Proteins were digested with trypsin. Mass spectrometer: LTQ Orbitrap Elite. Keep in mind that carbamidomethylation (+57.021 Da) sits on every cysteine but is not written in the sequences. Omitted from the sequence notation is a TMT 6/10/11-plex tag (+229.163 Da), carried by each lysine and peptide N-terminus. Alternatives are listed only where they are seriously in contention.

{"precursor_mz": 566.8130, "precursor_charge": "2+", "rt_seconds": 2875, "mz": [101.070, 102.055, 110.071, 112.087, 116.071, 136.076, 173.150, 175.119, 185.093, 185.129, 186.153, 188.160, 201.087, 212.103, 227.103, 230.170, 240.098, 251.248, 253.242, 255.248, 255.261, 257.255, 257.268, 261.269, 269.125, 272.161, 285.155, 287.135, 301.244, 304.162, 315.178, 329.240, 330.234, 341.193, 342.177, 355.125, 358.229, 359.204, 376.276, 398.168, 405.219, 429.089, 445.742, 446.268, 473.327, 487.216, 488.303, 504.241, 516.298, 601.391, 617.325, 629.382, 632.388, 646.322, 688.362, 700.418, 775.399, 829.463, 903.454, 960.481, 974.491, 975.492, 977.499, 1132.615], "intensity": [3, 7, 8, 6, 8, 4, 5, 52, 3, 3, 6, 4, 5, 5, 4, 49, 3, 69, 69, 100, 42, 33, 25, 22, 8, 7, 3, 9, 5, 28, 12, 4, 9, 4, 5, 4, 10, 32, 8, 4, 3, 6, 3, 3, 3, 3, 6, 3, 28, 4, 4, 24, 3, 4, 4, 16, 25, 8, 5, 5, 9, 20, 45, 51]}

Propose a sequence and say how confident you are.
* QSALAEER (0.99)

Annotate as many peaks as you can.
immonium Q = 101.070; immonium E = 102.055; immonium R-17 = 112.087; y1 = 175.119; whole tag = 230.170; int. SAL = 272.161; y2-17 = 287.135; y2 = 304.162; a1 = 330.234; b1 = 358.229; y4-17 = 487.216; a3 = 488.303; y4 = 504.241; b3 = 516.298; a4 = 601.391; y5 = 617.325; b4 = 629.382; y6 = 688.362; b5 = 700.418; y7 = 775.399; b6 = 829.463; prec = 1132.615

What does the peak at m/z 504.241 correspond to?
Ion y4 is the peak at m/z 504.241: the last 4 residues (AEER), charge 1+.

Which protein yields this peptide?
FAS-associated factor 2 (A0A3Q2E4P8), residues 327 to 334.

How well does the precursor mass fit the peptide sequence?
The m/z calculates to 566.8116, so the error is +2.4 ppm.

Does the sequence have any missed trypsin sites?
Zero missed sites.